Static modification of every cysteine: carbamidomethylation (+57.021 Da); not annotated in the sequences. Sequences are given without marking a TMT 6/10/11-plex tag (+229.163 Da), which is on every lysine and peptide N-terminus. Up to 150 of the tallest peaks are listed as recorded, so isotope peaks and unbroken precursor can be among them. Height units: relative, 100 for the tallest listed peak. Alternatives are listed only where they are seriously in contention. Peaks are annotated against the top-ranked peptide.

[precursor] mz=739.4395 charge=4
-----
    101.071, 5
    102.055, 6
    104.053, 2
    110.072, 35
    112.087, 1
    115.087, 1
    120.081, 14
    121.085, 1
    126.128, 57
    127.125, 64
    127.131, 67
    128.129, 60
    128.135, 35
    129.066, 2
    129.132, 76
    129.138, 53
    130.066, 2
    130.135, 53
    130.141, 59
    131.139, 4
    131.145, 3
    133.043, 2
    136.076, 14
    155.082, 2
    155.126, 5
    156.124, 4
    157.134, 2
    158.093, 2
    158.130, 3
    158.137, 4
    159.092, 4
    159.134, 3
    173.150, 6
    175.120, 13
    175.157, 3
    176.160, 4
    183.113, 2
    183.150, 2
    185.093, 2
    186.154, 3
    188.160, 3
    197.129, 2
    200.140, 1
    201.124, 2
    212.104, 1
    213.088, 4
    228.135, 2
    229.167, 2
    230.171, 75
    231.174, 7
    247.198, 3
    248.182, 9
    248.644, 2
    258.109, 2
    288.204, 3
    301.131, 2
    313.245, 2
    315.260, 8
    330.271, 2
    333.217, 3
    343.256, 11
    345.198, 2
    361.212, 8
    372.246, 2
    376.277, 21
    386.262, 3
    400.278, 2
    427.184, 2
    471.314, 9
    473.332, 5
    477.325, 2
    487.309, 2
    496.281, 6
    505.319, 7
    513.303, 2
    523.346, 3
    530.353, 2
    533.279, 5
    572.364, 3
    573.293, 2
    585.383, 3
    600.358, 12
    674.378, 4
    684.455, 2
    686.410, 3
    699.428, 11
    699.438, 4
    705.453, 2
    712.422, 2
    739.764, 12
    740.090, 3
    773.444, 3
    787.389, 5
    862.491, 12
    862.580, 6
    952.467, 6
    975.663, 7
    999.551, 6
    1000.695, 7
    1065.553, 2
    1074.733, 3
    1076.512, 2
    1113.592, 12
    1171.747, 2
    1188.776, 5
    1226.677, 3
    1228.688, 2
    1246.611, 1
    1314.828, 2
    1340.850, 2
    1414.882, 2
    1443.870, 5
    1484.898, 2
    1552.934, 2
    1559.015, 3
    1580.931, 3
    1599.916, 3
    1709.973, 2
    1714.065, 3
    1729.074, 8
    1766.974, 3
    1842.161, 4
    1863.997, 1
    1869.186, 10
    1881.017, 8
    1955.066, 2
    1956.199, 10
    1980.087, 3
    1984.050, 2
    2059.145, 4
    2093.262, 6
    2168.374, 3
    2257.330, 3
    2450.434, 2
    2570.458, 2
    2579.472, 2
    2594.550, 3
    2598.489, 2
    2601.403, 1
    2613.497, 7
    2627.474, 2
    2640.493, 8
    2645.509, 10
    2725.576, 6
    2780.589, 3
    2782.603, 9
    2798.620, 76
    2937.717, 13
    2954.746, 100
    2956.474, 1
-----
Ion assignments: [(102.06, "Imm-E"), (104.05, "Imm-M"), (126.13, "reporter"), (127.13, "reporter"), (127.13, "reporter"), (128.13, "reporter"), (128.14, "reporter"), (129.13, "reporter"), (129.14, "reporter"), (130.14, "reporter"), (130.14, "reporter"), (131.14, "reporter"), (131.15, "reporter"), (230.17, "tag ion"), (231.17, "tag ion isotope"), (333.22, "a1"), (361.21, "b1"), (376.28, "y1"), (473.33, "y2"), (530.35, "y3"), (573.29, "b3"), (699.43, "y9-17^2+"), (787.39, "b5"), (1000.70, "y5"), (1414.88, "y9"), (1869.19, "y11"), (1955.07, "b14"), (2168.37, "y14"), (2579.47, "b18"), (2594.55, "y18"), (2954.75, "precursor")]
Candidates, best first:
1) MPDVDISVPKIEGDLKGPK | 90%
Formula: C122[13C]16H232N26[15N]4O37S; Calculated mass: 2953.7334 Da; Matched intensity: 58%; Protein match: Neuroblast differentiation-associated protein AHNAK (AHNAK, Q09666); Observed mass: 2953.729 Da

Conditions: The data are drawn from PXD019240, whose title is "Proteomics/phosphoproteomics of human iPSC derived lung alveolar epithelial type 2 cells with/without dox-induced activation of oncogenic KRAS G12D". This sample is of Homo sapiens origin. Sample details: strain: iPSC line with NKX2-1 GFP and SFTPC tdTomato reporters; material: iPSC-derived alveolar epithelial type 2 cells; genotype: doxycycline-inducible KRAS G12D in AAVS1; extract: whole proteome; tmt mix: doxycycline vs vehicle. Proteins were digested with trypsin. Analysis was carried out on Q Exactive HF-X. These are deconvoluted peaks, so an ion of higher charge, the precursor included, can appear at its 1+ m/z.